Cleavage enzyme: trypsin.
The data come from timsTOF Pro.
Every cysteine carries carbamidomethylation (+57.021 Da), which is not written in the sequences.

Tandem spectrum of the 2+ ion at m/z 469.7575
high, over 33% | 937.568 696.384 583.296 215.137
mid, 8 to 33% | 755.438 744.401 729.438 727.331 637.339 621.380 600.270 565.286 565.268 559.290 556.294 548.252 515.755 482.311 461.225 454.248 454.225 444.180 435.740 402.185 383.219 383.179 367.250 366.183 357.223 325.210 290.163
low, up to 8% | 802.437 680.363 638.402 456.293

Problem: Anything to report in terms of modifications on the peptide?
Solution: No, nothing to report.

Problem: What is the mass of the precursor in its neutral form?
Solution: 937.500 Da = 2 × (m/z − 1.00728).

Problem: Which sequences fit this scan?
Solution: ELLEAHAR, probability 99%

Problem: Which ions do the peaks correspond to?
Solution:
y3: 383.219
y4: 454.248
y5: 583.296
y6: 696.384
b5: 556.294
y3-NH3: 366.183
y5-H2O: 565.286
a2: 215.137

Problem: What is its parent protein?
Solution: Pentapeptide repeat protein (CCNA_00355, A0A0H3C6L8), residues 22 to 29.

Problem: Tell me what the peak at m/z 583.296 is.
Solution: mz=583.296; ion=y5; description=the last 5 residues (EAHAR), charge 1+